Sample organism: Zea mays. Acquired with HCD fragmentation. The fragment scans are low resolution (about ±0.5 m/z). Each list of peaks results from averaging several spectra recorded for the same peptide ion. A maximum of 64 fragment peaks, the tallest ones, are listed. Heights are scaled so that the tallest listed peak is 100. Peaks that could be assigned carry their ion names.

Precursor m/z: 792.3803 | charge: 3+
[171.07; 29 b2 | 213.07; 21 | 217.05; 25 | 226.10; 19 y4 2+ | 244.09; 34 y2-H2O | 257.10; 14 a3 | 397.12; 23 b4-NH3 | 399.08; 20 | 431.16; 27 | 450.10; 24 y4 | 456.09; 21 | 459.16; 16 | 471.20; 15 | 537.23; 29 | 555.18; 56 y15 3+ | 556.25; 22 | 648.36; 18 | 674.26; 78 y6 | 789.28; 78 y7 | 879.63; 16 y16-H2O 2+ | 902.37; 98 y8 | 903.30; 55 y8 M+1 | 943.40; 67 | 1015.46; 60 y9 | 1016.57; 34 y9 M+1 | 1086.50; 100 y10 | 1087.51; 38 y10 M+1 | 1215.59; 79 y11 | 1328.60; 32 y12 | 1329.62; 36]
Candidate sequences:
1. (+42.01)-AGNEWINGYLEAILDSHTSSR (0.90)
PTMs: acetylation on the N-terminus
Formula: C103H155N29O36
Theoretical neutral mass: 2374.1190 Da
Matched intensity: 73%
Source protein: Sucrose-phosphate synthase (SPS, P31927)
Organism: Zea mays